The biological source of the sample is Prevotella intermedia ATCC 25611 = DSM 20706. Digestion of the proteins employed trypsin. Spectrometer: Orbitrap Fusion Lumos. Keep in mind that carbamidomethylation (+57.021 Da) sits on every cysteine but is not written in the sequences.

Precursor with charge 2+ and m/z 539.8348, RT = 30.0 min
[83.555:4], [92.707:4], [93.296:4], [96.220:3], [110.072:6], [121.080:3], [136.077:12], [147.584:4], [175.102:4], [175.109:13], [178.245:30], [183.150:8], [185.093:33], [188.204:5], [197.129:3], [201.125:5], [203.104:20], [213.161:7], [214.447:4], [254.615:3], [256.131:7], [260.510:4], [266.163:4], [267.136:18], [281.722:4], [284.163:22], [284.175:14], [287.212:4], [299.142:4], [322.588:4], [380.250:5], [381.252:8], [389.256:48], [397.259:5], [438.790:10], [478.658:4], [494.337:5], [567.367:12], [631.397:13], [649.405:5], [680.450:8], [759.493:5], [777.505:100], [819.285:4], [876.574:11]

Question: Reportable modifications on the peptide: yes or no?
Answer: None to report.

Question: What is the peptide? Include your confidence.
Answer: TTVPLGIIHK [very strong]

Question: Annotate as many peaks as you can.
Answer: 284.18 [y2], 397.26 [y3], 567.37 [y5], 680.45 [y6], 777.51 [y7], 389.26 [y7++], 876.57 [y8], 438.79 [y8++], 203.10 [b2], 266.16 [y2-H2O], 185.09 [b2-H2O], 284.16 [b3-H2O], 175.11 [a2], 197.13 [int(VP)], 201.13 [int(TV)], 381.25 [int(PLGI)], 494.34 [int(PLGII)], 631.40 [int(PLGIIH)], 110.07 [imm H]